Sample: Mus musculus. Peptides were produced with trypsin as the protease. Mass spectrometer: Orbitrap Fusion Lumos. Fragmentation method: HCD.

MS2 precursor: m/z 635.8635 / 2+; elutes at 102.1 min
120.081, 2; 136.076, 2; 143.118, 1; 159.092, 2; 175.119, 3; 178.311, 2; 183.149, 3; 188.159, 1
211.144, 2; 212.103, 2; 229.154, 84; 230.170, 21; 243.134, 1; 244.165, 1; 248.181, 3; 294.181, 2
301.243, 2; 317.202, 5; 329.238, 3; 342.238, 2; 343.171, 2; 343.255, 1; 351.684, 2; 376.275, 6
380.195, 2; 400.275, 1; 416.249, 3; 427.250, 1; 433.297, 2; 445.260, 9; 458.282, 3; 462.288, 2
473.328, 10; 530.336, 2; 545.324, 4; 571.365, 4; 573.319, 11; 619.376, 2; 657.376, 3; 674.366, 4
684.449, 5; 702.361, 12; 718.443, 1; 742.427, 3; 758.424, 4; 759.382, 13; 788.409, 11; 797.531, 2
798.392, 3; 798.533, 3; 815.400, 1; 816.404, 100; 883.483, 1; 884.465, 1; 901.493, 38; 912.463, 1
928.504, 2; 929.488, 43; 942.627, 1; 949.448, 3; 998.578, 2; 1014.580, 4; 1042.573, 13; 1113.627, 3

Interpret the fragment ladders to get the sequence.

Precursor m/z 635.8635, charge 2+, neutral mass 1269.712 Da.

Here is the b series, read from the N-terminus and starting from a proton (1.007):
b1 317.202: +316.195 = S with the terminal +229.16
b2 445.260: +128.058 = Q
b3 573.319: +128.059 = Q
b4 702.361: +129.042 = E
b5 759.382: +57.021 = G
b6 816.404: +57.022 = G
b7 929.488: +113.084 = L/I
b8 1042.573: +113.085 = L/I
How far from the last b ion to MH+ minus water? 210.14 = a gap, perhaps L/I + P

The steps fix [TMT6plex]-SQQEGGLL[210.14 Da], where a mass stands for residues that they leave open. L stands for leucine or isoleucine, which have the same mass.

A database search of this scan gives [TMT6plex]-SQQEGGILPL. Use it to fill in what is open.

PL weighs 210.137, for the gap of 210.14.
Total: 1269.713 Da calculated, 1269.712 Da from the precursor.

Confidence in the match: 99%
Assignments: 816.404 is b6, 229.154 is y2, 929.488 is b7, 901.493 is a7, 230.170 is tag ion, 759.382 is b5, 1042.573 is b8, 702.361 is b4, 788.409 is a6, 573.319 is b3, 445.260 is b2, 317.202 is b1, 1014.580 is a8, 674.366 is a4, 545.324 is a3, 798.392 is b6-H2O, 342.238 is y3, 211.144 is y2-H2O, 912.463 is b7-NH3, 427.250 is b2-H2O